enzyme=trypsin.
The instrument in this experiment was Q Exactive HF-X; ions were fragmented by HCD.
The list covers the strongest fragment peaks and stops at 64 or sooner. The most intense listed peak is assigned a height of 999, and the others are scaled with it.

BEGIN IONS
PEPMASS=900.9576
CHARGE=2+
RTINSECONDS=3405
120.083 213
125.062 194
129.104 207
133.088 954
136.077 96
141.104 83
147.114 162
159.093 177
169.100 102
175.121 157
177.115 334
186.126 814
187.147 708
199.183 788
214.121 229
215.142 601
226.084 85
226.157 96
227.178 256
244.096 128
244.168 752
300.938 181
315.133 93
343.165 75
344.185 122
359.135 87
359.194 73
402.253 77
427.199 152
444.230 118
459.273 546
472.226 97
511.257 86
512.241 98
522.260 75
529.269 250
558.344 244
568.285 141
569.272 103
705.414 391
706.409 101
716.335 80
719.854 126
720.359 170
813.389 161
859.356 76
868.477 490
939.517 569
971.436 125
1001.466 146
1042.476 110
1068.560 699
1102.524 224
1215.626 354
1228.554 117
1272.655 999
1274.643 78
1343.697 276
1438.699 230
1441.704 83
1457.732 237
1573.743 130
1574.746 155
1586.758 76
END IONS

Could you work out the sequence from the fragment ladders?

The neutral mass is 1799.901 Da for the 2+ precursor at m/z 900.9576.

y series (read from the C-terminus; start 19.018, water plus a proton):
y1 175.121: +156.103 = R
y? 402.253: +227.132 = a gap consistent with A + R, or L/I + N, or Q + V
y? 459.273: +57.020 = G
y? 558.344: +99.071 = V
y? 705.414: +147.070 = F
y? 868.477: +163.063 = Y
y? 939.517: +71.040 = A
y? 1068.560: +129.043 = E
y? 1215.626: +147.066 = F
y? 1272.655: +57.029 = G
y? 1343.697: +71.042 = A
y? 1457.732: +114.035 = N
MH+ - last y ion: 343.18 = an unresolved gap

b fragments, read from the N-terminus, starting with one proton (1.007):
b2 215.142: +214.135 = a gap consistent with L/I + T
b3 344.185: +129.043 = E
b5 529.269: +185.084 = a gap consistent with A + N, or G + Q

These singly charged ions give only part of the sequence: <gap 214.135>ENAGFEAYFVG<gap 227.132>R.

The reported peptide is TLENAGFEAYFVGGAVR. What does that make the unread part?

The gap of 214.135 is TL, calculated 214.132.
The gap of 227.132 is GAV, calculated 227.127.
Its calculated mass is 1799.884 Da, and the precursor gives 1799.901.

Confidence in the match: near certain, 99%
What each peak is:
ion	m/z
y12	1272.655
a2	187.147
y10	1068.560
b2	215.142
y9	939.517
y5	459.273
y8	868.477
y7	705.414
y11	1215.626
y13	1343.697
b5	529.269
y6	558.344
y14	1457.732
b14-H2O	1438.699
VGG internal	214.121
immonium F	120.083
y14-H2O++	720.359
y1	175.121
b6-H2O	568.285
EN internal	244.096
b3	344.185
b6-NH3	569.272
b5-NH3	512.241
immonium Y	136.077
ENA internal	315.133
b5-H2O	511.257
EN-H2O internal	226.084
b7-NH3	716.335
y4	402.253